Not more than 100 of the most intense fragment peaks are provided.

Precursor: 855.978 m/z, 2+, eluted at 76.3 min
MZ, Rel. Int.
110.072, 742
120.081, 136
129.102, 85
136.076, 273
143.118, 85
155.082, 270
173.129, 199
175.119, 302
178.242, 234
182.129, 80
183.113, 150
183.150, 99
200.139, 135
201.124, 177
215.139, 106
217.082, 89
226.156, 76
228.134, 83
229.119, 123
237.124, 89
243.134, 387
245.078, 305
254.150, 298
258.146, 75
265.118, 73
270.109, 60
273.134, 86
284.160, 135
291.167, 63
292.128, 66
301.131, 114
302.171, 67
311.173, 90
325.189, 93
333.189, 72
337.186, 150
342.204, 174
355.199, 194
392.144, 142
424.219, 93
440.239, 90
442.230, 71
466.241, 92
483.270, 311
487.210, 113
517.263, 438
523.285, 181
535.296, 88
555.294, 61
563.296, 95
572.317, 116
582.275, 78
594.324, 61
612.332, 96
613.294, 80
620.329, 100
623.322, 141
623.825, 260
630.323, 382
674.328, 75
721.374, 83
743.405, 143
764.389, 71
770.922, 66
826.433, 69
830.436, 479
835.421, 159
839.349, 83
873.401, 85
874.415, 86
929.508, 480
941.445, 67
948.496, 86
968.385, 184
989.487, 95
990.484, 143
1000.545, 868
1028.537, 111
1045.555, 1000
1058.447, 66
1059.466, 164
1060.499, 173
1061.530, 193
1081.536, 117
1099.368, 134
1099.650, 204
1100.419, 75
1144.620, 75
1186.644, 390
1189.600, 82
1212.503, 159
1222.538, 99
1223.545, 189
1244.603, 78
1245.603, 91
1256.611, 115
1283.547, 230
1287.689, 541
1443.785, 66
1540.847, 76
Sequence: GIPGVTSVAVSLPAESAR 99%
Modified residues: none
Elemental formula: C74H127N21O25
Bond coverage: 13 of 17
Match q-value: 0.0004
Neutral mass: 1709.941 Da
Residues whose order the peaks leave open: G1-I2, P13-E15, S16-A17
What each peak is:
1000.545 → y10
1287.689 → y13
929.508 → y9
830.436 → y8
1186.644 → y12
630.323 → y6
175.119 → y1
254.150 → int. PGV
355.199 → int. PGVT
743.405 → y7
612.332 → b7
325.189 → b4
143.118 → a2
613.294 → y6-NH3
1540.847 → y16
258.146 → int. GVT
333.189 → y3
442.230 → int. PGVTS
770.922 → y16++
1443.785 → y15
594.324 → b7-H2O

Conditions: Sample: Moorella thermoacetica ATCC 39073. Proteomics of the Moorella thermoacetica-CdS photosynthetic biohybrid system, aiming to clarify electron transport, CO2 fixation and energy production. Proteins extracted with 1% SDS and 8 M urea, sonicated, trypsin digested, C18 spin column cleanup; EASY-nano-LC 1200 coupled to Orbitrap Fusion Lumos, DDA, label-free. Experimental condition: strain: ATCC 39073. enzyme=trypsin. Mass spectrometer Orbitrap Fusion Lumos, fragmentation HCD.